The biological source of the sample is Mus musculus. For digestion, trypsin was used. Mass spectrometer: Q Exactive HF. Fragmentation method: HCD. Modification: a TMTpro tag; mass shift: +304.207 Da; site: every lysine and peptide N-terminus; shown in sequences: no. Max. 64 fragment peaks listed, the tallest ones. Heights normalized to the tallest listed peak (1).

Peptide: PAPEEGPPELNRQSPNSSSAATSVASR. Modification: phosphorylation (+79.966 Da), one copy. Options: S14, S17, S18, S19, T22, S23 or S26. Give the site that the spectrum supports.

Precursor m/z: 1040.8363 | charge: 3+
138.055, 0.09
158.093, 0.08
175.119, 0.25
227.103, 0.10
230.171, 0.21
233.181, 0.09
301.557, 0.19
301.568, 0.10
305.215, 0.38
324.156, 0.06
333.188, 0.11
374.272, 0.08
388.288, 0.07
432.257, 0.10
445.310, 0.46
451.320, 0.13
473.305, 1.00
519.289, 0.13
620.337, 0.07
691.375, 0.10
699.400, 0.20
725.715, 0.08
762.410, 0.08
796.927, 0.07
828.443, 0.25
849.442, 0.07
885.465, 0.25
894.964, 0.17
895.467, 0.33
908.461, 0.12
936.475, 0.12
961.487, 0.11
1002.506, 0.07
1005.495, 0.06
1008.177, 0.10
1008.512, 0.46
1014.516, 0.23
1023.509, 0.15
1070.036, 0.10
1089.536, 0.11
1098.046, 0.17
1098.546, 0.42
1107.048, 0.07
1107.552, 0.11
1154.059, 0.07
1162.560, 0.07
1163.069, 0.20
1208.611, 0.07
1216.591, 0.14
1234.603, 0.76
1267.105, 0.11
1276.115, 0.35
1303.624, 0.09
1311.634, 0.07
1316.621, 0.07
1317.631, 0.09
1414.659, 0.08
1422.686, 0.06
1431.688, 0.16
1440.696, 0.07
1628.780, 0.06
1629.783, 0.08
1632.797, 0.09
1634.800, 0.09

The modification sits at S14, so the peptide is PAPEEGPPELNRQS[+79.9663]PNSSSAATSVASR. Putting the modification on S14 matches y11 at 1023.509 and y13 at 1234.603; putting it on S17 does not. What is seen for y10 at 936.475, y11 at 1023.509 and y13 at 1234.603 fits S14 and does not fit S18. The ions y10 at 936.475, y11 at 1023.509 and y13 at 1234.603 fit S14 and not S19.

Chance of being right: 0.99
Fragment matches: y1 = 175.119, y3 = 333.188, y4 = 432.257, y5 = 519.289, y6 = 620.337, y7 = 691.375, y8 = 762.410, y9 = 849.442, y10 = 936.475, y11 = 1023.509, y13 = 1234.603, b2 = 473.305, b4 = 699.400, b5 = 828.443, b6 = 885.465, b9 = 1208.611, y1-NH3 = 158.093, y11-H2O = 1005.495, y13-H2O = 1216.591, y14-H3PO4 = 1303.624, y15-H3PO4 = 1431.688, y22-H3PO4++ = 1098.046, y23-H3PO4++ = 1162.560, b14-H3PO4++ = 894.964, a1 = 374.272, a2 = 445.310, prec-H3PO4+++ = 1008.177, int(PE) = 227.103, int(PPE) = 324.156, cleaved tag = 305.215, b14-H3PO4++ M+1 = 895.467, y22-H3PO4++ M+1 = 1098.546, y23-H3PO4++ M+1 = 1163.069